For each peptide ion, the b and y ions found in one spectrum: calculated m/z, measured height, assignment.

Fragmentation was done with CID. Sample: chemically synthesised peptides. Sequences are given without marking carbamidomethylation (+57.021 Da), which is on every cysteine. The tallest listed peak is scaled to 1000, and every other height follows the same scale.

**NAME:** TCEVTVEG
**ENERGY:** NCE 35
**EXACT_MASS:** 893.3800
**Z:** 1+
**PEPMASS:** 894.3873
(391.128) 56 [b3]
(405.198) 14 [y4]
(490.197) 208 [b4]
(504.266) 14 [y5]
(591.244) 125 [b5]
(633.309) 56 [y6]
(690.313) 1000 [b6]
(819.355) 681 [b7]

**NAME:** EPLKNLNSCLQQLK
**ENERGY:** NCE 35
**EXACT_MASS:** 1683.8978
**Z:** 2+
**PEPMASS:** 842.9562
(629.398) 333 [y5]
(673.366) 500 [y11^2]
(695.409) 333 [b6]
(729.909) 500 [y12^2]
(769.903) 167 [b13^2]
(778.435) 1000 [y13^2]
(789.429) 333 [y6]
(876.461) 500 [y7]
(990.504) 667 [y8]
(1103.588) 500 [y9]
(1217.631) 1000 [y10]

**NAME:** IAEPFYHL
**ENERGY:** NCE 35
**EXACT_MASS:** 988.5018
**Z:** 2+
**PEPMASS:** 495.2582
(185.128) 350 [b2]
(269.161) 60 [y2]
(290.150) 40 [y4^2]
(314.171) 320 [b3]
(338.676) 30 [y5^2]
(403.198) 140 [y6^2]
(429.711) 90 [b7^2]
(432.224) 80 [y3]
(438.716) 40 [y7^2]
(579.293) 60 [y4]
(676.345) 1000 [y5]
(721.356) 10 [b6]
(805.388) 320 [y6]
(858.414) 10 [b7]
(876.425) 60 [y7]

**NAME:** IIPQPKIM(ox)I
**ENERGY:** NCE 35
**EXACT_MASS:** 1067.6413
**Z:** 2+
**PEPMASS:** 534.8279
(227.175) 20 [b2]
(421.744) 1000 [y7^2]
(469.281) 100 [b8^2]
(478.286) 60 [y8^2]
(520.316) 20 [y4]
(617.369) 20 [y5]
(842.480) 80 [y7]
(937.554) 10 [b8]

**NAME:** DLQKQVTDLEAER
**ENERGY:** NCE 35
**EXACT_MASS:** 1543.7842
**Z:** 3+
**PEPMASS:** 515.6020
(175.119) 40 [y1]
(229.118) 150 [b2]
(243.140) 40 [b4^2]
(252.624) 20 [y4^2]
(304.162) 160 [y2]
(307.169) 20 [b5^2]
(309.166) 120 [y5^2]
(356.703) 250 [b6^2]
(357.177) 250 [b3]
(366.680) 120 [y6^2]
(375.199) 650 [y3]
(407.227) 520 [b7^2]
(417.204) 290 [y7^2]
(464.740) 330 [b8^2]
(466.738) 170 [y8^2]
(485.272) 70 [b4]
(504.241) 1000 [y4]
(521.282) 270 [b9^2]
(530.767) 30 [y9^2]
(585.804) 680 [b10^2]
(594.815) 280 [y10^2]
(613.330) 130 [b5]
(617.325) 330 [y5]
(621.322) 240 [b11^2]
(658.844) 520 [y11^2]
(685.844) 130 [b12^2]
(712.399) 290 [b6]
(715.386) 160 [y12^2]
(732.352) 410 [y6]
(813.446) 120 [b7]
(833.400) 200 [y7]
(928.473) 270 [b8]
(932.468) 10 [y8]
(1041.557) 40 [b9]